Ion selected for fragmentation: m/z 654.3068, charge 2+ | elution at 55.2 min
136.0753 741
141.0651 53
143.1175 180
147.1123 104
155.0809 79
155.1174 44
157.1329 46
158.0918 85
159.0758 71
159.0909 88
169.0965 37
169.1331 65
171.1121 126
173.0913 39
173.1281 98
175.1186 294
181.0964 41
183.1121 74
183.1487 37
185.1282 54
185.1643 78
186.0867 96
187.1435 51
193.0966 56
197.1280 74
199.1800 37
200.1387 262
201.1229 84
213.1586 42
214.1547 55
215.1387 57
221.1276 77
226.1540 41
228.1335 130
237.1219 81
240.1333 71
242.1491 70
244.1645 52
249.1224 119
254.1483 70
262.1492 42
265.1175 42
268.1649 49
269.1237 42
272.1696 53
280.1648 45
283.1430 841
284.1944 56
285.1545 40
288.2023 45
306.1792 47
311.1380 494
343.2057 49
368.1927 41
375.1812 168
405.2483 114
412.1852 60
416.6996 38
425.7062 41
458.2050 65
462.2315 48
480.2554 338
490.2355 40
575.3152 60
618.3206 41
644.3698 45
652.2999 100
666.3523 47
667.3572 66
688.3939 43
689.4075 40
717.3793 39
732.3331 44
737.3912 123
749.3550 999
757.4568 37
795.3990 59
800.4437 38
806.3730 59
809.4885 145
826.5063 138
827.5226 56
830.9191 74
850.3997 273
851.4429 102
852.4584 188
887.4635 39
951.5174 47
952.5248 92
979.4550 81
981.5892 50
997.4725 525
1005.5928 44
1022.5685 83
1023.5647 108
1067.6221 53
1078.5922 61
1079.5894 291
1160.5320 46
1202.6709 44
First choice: FYFTPGDTGFR
Chance of being right: 99%
Alternative assignments: none
PTMs: none; Formula: C63H82N14O17; Calculated mass: 1306.5982 Da; Mass error: +0.6 ppm; Intensity explained: 51%; Backbone bonds with an ion: 7 of 10; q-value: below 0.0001; From protein: CN hydrolase domain-containing protein (PTTT1_LOCUS50017, A0A8J9SIR9); Residues: 136-146; Neutral mass: 1306.599 Da; Stretches of unproven order: G6-D7, T8-F10
Fragment assignments: 136.0753 imm(Y), 141.0651 int TG-H2O, 155.0809 int PG, 158.0918 y1-NH3, 159.0758 int TG, 175.1186 y1, 221.1276 int FT-CO, 249.1224 int FT, 283.1430 a2, 311.1380 b2, 375.1812 y7++, 412.1852 int YFT, 416.6996 y8-H2O++, 425.7062 y8++, 458.2050 b3, 480.2554 y4, 490.2355 y9-H2O++, 652.2999 y6, 732.3331 y7-NH3, 749.3550 y7, 850.3997 y8, 979.4550 y9-H2O, 997.4725 y9, 1160.5320 y10
Probable second peptide in the scan: NLGGLYIIGTER, charge 2, m/z 653.36; its peaks: 228.1335 b2, 285.1545 b3, 462.2315 y4, 575.3152 y5, 618.3206 b6, 688.3939 y6, 1078.5922 y10

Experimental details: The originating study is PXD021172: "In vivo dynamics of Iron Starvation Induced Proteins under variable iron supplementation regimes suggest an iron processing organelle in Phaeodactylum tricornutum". Taxon: Phaeodactylum tricornutum. Sample conditions: material: cells. Enzyme used for proteolysis: trypsin. Note that the instrument was Q Exactive Plus.